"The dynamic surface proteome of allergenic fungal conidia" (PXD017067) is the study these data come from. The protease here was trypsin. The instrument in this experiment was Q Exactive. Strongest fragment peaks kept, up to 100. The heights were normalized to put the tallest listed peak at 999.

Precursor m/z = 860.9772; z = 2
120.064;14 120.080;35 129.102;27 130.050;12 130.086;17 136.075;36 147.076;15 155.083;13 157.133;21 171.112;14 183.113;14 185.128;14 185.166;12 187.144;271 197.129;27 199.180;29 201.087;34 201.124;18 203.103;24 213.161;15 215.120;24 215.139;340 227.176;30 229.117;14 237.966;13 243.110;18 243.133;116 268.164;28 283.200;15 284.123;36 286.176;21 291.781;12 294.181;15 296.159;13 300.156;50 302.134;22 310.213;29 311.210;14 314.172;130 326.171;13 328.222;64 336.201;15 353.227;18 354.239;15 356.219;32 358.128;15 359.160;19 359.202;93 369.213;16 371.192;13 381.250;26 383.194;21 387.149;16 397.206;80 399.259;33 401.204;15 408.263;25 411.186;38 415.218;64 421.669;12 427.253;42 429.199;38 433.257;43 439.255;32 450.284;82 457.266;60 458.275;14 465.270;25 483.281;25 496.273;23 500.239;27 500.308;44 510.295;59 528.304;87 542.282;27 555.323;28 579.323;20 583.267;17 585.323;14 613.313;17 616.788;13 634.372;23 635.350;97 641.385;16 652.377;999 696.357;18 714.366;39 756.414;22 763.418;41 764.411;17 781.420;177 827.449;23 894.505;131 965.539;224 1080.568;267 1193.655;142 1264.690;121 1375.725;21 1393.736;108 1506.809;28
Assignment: TLIEAIDAIEPPVRPS
Confidence: 50%
Runners-up: TLLEAIDAIEPPVRPS 50%
Precursor neutral mass: 1719.940 Da
Peak identities for the leading candidate:
ion	m/z
y6	652.38
b2	215.14
a2	187.14
y10	1080.57
y9	965.54
y7	781.42
y11	1193.66
y8	894.51
internal IEA	314.17
y12	1264.69
internal IE	243.13
y13	1393.74
y6-NH3	635.35
y3	359.20
b5	528.30
internal PPVR	450.28
b3	328.22
b4	457.27
b5-H2O	510.30
internal AID	300.16
a5	500.31
internal LIEA	427.25
y7-H2O	763.42
internal EAID	429.20
internal EA	201.09
b4-H2O	439.26
internal LIE	356.22
internal LI	227.18
internal LI-CO	199.18
b3-H2O	310.21
y14	1506.81
y5	555.32
b2-H2O	197.13
y9 2+	483.28
y2	203.10
b8	827.45
y6-H2O	634.37
b7	756.41
internal AI-CO	157.13
y13-H2O	1375.73
internal ID-CO	201.12
internal PVR	353.23
b6	641.39
internal PPV	294.18
internal AI	185.13
y4	458.28
internal ID	229.12
internal AIDA	371.19
internal IEA-H2O	296.16